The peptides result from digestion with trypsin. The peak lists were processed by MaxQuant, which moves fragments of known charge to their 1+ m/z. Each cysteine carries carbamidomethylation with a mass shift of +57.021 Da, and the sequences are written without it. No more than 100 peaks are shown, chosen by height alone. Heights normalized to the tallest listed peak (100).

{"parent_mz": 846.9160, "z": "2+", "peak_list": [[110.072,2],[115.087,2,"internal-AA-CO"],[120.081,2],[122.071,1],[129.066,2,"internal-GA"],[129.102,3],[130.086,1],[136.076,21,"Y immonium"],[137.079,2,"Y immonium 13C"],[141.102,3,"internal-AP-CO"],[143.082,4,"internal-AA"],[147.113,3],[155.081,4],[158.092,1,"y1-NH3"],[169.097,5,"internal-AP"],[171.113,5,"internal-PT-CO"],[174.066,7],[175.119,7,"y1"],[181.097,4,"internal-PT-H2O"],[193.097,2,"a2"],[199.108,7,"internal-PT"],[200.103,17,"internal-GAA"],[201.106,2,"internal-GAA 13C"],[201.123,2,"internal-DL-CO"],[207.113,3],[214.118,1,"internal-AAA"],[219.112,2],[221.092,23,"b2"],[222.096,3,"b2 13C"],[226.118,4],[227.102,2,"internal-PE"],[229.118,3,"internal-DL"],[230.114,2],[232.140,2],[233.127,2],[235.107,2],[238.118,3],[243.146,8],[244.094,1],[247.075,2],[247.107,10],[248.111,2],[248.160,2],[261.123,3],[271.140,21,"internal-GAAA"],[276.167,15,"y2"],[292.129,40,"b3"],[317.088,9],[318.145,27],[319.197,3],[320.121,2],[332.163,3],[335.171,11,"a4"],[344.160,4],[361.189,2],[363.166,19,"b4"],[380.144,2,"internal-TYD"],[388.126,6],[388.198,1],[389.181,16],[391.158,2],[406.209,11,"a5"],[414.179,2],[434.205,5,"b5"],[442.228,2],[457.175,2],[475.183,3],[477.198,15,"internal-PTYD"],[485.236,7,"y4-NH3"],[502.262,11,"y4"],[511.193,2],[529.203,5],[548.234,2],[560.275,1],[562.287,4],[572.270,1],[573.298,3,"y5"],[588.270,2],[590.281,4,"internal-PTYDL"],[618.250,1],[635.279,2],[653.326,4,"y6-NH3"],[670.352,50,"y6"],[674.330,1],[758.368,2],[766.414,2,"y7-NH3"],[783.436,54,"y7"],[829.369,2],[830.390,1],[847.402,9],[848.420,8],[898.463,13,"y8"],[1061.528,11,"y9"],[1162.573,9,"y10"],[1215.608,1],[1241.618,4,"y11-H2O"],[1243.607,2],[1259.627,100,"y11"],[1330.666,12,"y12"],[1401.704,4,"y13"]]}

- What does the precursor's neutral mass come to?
  1691.817 Da; that is (m/z − 1.00728) times 2.

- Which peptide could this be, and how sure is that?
  #1 YGAAAPTYDLPAPETR | 99%

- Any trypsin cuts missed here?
  None present.

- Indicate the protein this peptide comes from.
  Uncharacterized protein LOC118281779 isoform X1 (LOC118281779, A0A9R0E878, Spodoptera frugiperda), residues 341 to 356 (shared; other genes: 1).

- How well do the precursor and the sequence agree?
  Against the calculated m/z of 846.9150, the error is +1.1 ppm.